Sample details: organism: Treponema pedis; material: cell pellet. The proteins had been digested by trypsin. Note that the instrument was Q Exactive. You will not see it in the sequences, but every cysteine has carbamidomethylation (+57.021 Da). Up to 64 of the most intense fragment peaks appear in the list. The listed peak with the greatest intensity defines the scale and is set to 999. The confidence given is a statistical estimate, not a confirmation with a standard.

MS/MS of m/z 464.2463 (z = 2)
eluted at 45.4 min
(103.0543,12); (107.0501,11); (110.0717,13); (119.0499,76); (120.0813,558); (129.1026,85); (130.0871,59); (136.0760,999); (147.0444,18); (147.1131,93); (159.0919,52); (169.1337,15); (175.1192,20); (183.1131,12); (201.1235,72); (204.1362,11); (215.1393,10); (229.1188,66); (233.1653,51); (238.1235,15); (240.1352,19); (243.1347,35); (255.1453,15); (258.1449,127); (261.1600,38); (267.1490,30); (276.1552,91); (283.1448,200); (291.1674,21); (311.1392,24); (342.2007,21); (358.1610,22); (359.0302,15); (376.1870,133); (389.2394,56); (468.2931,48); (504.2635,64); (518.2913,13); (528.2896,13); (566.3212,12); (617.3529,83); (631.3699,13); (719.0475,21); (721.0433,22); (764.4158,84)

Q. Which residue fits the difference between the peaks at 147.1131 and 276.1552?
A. The gap equals 129.0421 and corresponds to glutamate (E), which has a residue mass of 129.0426.

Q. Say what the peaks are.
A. imm(F) 120.0813 | y1-H2O 129.1026 | y1-NH3 130.0871 | imm(Y) 136.0760 | y1 147.1131 | int LD-CO 201.1235 | int IE-CO 215.1393 | int LD 229.1188 | int FL-CO 233.1653 | int IE 243.1347 | y2-H2O 258.1449 | int FL 261.1600 | y2 276.1552 | a2 283.1448 | b2 311.1392 | int LDI 342.2007 | int DIE 358.1610 | int FLD 376.1870 | y3 389.2394 | y4 504.2635 | y5 617.3529 | y6 764.4158

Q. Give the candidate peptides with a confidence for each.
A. YFLDIEK
Certainty: 99%

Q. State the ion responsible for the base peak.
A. mz=136.0760; ion=imm(Y); description=the immonium ion of tyrosine

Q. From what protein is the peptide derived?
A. Glucosamine-6-phosphate deaminase (nagB, S6A2Z1, Treponema pedis), residues 254 to 260.